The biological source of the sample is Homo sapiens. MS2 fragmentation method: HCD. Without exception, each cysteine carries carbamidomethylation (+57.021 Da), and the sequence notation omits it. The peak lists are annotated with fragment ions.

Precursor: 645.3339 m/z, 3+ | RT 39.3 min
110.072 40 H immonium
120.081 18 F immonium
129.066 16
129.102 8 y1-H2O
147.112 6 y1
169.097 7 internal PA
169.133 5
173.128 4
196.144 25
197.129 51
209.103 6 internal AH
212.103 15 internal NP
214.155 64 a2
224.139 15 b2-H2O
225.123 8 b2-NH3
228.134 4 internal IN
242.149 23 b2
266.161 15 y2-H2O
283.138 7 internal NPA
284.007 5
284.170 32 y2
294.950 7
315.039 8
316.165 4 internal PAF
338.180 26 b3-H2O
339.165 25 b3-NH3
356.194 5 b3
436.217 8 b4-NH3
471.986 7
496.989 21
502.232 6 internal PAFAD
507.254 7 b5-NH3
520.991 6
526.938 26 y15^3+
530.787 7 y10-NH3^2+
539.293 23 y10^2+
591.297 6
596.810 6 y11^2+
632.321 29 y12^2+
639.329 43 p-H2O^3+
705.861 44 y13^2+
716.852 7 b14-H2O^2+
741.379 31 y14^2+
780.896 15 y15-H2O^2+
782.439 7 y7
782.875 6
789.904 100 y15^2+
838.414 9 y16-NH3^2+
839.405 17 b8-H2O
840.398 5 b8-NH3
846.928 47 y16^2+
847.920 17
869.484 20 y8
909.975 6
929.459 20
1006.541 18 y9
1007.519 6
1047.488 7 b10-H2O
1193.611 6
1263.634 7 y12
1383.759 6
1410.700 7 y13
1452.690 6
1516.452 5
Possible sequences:
1. QINPAFADAHSNLASIHK (99%)
Modifications: none | Calculated monoisotopic mass: 1932.9806 Da | Error: -0.4 ppm | Bond coverage: 12 of 17 | From protein: UDP-N-acetylglucosamine--peptide N-acetylglucosaminyltransferase 110 kDa subunit (OGT, O15294) | Species: Homo sapiens | Measured neutral mass: 1932.980 Da | Residues whose order the peaks leave open: Q1-I2, N12-I16